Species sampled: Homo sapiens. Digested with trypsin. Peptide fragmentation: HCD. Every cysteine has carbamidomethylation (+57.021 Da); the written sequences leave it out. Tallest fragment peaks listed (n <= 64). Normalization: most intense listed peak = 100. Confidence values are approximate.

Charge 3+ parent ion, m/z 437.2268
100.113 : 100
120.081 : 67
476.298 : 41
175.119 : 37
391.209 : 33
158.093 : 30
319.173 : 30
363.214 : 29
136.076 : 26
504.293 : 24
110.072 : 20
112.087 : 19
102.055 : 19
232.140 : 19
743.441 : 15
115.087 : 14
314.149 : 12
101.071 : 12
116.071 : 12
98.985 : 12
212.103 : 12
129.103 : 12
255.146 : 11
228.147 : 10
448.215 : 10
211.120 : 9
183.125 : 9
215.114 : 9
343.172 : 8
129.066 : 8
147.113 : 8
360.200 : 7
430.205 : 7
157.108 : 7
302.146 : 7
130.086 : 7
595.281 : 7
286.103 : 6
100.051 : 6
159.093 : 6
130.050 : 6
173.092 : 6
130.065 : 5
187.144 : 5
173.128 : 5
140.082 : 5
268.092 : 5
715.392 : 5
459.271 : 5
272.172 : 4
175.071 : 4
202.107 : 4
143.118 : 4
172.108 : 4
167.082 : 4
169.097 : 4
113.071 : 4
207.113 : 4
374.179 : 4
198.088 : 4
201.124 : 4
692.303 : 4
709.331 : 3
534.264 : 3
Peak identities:
mz,ion
175.119,y1 +R
232.140,y2 +G
319.173,y3 +S
448.215,y4 +E
595.281,y5 +F
709.331,y6 +N
228.147,b2 +RA
391.209,b3 +Y
504.293,b4 +I
715.392,b6 +PN
157.108,y1-H2O
158.093,y1-NH3
215.114,y2-NH3
302.146,y3-NH3
430.205,y4-H2O
692.303,y6-NH3
211.120,b2-NH3
374.179,b3-NH3
363.214,a3
476.298,a4
212.103,internal PN
102.055,imm(E)
112.087,imm(R-NH3)
120.081,imm(F)
136.076,imm(Y)
Proposed sequence: RAYIPNFESGR
ID confidence: confident, 99%
Mods: none
Calculated monoisotopic mass: 1308.6575 Da
Precursor error: +0.8 ppm
Explained intensity: 56%
Protein: Low-density lipoprotein receptor-related protein 2 (LRP2, P98164)
Observed mass: 1308.659 Da
Order taken from the database: R1-A2